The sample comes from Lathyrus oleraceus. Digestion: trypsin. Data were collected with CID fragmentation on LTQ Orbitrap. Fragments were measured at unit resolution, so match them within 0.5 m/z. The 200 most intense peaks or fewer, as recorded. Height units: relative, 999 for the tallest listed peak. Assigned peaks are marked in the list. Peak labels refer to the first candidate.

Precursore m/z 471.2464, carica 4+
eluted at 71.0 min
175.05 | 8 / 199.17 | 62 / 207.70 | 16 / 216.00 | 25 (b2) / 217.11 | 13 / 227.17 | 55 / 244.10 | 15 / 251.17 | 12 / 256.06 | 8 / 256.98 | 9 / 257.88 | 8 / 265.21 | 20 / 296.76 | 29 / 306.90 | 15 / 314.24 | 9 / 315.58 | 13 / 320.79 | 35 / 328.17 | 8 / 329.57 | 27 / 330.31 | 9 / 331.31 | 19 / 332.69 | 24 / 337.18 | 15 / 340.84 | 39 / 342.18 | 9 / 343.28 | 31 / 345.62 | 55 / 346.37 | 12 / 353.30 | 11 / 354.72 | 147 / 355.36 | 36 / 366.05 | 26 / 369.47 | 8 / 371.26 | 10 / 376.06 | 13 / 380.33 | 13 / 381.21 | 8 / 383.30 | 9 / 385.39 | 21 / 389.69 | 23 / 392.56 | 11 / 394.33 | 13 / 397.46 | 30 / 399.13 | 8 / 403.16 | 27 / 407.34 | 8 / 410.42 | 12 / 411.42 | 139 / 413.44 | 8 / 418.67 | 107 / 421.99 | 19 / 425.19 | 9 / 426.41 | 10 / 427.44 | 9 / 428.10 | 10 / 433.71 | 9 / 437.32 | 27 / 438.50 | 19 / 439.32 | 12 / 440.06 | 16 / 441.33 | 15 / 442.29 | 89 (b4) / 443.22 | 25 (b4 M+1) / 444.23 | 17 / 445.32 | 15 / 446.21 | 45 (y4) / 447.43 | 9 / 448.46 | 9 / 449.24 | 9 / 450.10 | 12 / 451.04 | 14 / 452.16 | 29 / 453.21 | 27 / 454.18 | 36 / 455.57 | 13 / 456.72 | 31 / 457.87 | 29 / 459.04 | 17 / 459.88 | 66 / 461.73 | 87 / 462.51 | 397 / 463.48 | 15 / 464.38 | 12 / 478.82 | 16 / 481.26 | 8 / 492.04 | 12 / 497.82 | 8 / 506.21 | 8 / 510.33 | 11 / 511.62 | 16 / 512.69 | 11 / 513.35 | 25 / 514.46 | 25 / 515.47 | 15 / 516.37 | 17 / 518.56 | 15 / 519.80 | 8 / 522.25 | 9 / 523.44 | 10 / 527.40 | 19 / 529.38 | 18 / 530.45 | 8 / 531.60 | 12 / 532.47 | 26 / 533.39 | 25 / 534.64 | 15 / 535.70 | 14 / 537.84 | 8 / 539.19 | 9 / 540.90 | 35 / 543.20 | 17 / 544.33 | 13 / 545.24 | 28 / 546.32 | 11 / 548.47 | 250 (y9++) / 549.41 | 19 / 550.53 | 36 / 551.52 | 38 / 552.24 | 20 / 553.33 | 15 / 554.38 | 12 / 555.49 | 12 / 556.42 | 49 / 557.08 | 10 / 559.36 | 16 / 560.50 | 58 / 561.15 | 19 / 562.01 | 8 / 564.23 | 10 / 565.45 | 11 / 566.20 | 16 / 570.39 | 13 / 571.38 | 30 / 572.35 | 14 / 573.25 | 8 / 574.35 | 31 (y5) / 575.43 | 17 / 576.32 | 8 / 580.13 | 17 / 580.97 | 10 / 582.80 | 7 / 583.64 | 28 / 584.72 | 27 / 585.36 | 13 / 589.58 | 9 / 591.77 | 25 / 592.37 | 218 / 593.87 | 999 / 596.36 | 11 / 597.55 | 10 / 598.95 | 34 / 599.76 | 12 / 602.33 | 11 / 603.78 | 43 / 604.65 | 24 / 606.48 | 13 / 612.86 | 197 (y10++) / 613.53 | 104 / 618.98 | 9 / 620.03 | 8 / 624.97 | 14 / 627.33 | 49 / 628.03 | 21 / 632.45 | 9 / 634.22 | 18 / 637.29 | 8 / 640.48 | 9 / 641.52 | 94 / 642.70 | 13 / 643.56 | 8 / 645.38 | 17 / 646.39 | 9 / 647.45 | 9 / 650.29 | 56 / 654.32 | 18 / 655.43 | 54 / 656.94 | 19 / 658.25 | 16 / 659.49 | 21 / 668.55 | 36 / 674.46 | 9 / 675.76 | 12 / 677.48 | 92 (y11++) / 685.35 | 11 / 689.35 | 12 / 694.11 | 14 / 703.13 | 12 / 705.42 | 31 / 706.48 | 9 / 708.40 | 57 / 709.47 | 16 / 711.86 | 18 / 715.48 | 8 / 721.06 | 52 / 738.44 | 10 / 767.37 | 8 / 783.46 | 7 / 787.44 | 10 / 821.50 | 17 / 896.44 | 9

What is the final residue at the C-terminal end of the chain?
K, that is, lysine.

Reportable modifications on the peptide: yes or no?
No modifications to list.

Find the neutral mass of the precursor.
First m/z − 1.00728, then × 4: 1880.956 Da.

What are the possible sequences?
SKILSEEYGWDKDLAK - 99%

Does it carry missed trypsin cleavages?
2 (after K2 and K12).